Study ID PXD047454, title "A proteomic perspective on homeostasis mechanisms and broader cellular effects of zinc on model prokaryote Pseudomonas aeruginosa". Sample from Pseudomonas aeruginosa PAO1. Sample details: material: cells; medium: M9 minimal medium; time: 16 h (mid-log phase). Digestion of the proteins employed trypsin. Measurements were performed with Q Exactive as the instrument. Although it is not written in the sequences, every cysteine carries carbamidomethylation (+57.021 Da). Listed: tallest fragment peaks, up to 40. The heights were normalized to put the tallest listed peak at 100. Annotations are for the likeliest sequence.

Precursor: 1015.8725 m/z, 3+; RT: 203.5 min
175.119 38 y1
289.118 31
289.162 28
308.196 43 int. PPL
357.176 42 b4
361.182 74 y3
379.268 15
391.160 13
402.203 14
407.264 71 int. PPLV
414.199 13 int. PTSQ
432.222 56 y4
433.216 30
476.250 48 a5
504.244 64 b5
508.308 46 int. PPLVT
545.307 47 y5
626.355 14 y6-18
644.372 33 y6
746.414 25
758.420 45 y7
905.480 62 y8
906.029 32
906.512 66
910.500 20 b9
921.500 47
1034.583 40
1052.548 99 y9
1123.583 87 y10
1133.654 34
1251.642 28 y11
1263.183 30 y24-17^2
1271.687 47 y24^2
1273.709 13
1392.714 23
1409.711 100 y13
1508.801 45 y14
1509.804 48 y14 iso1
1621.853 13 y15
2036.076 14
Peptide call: ADLGFPPLVTPTSQIVGTQAFFNVLAGER
Confidence in the match: almost certain
Modified residues: none | Source protein: Probable transcarboxylase subunit (PA5435, Q9HTD1) | Position in protein: 335-363 | Species: Pseudomonas aeruginosa